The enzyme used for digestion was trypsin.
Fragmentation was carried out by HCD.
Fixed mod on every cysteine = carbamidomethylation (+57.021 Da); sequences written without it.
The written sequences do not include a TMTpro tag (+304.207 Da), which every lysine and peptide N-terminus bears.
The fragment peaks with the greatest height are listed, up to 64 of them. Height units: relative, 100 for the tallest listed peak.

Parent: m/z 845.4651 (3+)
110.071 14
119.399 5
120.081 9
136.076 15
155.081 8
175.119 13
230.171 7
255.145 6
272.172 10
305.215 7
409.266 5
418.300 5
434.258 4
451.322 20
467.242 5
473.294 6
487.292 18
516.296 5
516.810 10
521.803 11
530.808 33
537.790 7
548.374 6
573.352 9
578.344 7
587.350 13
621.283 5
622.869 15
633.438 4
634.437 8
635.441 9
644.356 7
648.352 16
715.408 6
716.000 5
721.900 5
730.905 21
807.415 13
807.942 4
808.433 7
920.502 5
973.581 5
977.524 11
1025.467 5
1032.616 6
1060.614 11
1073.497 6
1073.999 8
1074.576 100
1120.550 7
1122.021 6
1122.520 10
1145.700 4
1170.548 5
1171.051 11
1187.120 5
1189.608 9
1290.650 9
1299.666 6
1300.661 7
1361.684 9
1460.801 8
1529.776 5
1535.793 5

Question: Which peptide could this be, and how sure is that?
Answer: RAEALQSIATDPGLYQMLPR
Conf.: 99%

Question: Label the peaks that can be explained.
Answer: 175.119 -> y1, 272.172 -> y2, 516.296 -> y4, 644.356 -> y5, 807.415 -> y6, 920.502 -> y7, 977.524 -> y8, 1074.576 -> y9, 537.790 -> y9^2, 1189.608 -> y10, 1290.650 -> y11, 1361.684 -> y12, 973.581 -> b6, 487.292 -> b6^2, 1060.614 -> b7, 530.808 -> b7^2, 587.350 -> b8^2, 622.869 -> b9^2, 1460.801 -> b11, 730.905 -> b11^2, 807.942 -> b13^2, 255.145 -> y2-NH3, 715.408 -> b4-NH3, 521.803 -> b7-H2O^2, 578.344 -> b8-H2O^2, 721.900 -> b11-H2O^2, 1032.616 -> a7, 155.081 -> int. PG, 136.076 -> Y immonium, 305.215 -> cleaved tag

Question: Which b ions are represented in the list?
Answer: b6, b7, b8, b9, b11 and b13.

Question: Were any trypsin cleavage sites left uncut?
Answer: Yes; the enzyme missed 1, after R1.